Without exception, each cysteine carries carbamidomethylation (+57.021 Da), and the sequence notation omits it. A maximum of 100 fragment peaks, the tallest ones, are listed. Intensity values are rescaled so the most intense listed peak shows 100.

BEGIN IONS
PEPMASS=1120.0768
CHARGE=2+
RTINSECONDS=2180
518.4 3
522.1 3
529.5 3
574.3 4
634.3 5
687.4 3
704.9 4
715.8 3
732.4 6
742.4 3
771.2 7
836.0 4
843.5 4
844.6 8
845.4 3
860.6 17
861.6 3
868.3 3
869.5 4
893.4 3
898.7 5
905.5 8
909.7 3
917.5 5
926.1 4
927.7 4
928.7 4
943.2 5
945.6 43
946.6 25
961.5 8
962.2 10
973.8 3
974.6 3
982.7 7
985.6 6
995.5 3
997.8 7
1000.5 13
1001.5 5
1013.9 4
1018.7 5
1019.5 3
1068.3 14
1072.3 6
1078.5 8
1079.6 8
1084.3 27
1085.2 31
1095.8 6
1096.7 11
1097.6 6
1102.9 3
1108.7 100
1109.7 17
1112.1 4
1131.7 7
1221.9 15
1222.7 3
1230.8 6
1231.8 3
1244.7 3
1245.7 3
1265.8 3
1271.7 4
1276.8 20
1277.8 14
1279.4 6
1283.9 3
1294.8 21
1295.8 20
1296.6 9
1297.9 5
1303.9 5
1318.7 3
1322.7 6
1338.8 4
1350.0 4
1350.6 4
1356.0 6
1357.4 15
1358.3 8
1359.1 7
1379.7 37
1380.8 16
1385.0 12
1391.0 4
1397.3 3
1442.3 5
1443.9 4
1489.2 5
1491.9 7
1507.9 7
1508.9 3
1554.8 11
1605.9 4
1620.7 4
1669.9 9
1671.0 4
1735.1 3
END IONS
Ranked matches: {"NIDYLLQGTIYPDVIESGTK": "90%"}
Calculated monoisotopic mass: 2238.1420 Da
Precursor mass error: -1.3 ppm
Matched intensity: 46%
Bond coverage: 7 of 19
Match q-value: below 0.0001
Observed mass: 2238.139 Da
Assigned peaks:
945.6,y9
1108.7,y10
1221.9,y11
1322.7,y12
1379.7,y13
1507.9,y14
860.6,b7
1018.7,b9
1131.7,b10
1294.8,b11
1605.9,b14
927.7,y9-H2O
843.5,b7-NH3
1000.5,b9-H2O
1276.8,b11-H2O
861.6,b7 isotope
946.6,y9 isotope
1019.5,b9 isotope
1109.7,y10 isotope
1222.7,y11 isotope
1295.8,b11 isotope
1380.8,y13 isotope
1508.9,y14 isotope

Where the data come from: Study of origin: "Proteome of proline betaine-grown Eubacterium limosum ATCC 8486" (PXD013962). Sample: Eubacterium limosum. The peptides result from digestion with trypsin. Mass spectrometer: Orbitrap Fusion. Fragment masses are of low resolution, good to about 0.5 m/z.